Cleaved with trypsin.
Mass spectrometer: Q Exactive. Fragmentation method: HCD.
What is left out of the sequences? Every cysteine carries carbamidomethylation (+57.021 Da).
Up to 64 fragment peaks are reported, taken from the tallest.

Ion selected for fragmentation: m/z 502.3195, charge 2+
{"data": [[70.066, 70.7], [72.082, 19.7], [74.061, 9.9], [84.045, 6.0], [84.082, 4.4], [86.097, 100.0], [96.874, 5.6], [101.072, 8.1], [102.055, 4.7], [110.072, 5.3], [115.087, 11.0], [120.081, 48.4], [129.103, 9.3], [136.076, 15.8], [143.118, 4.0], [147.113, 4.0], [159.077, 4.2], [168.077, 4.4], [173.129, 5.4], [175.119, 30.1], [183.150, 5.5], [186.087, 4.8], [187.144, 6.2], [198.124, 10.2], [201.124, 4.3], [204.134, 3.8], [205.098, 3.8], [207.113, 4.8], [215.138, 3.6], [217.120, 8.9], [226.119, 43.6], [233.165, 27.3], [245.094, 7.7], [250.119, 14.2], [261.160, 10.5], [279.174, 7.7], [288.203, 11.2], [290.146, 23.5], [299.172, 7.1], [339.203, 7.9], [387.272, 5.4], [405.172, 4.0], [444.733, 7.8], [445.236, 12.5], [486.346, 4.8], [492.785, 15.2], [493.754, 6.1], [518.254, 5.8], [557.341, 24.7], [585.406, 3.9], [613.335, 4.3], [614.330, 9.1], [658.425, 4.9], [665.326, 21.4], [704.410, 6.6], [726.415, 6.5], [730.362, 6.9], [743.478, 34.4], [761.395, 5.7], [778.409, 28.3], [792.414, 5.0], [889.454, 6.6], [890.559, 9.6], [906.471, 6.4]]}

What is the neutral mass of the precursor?
Take the m/z, subtract 1.00728, multiply what remains by 2, and you get 1002.624 Da.

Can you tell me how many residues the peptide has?
The peptide has 9 residues.

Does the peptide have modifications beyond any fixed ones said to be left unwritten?
No, none to report.

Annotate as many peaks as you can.
175.119: y1 | 387.272: y3 | 585.406: y5 | 743.478: y7 | 261.160: b2 | 233.165: a2 | 72.082: Imm-V | 74.061: Imm-T | 86.097: Imm-L/I | 120.081: Imm-F

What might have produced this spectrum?
IFGTVVIVR (prob. 0.98)

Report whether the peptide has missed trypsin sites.
No, none.

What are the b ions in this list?
b2.

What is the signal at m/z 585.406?
The identity of the m/z 585.406 peak is y5: the last 5 residues (VVIVR), charge 1+.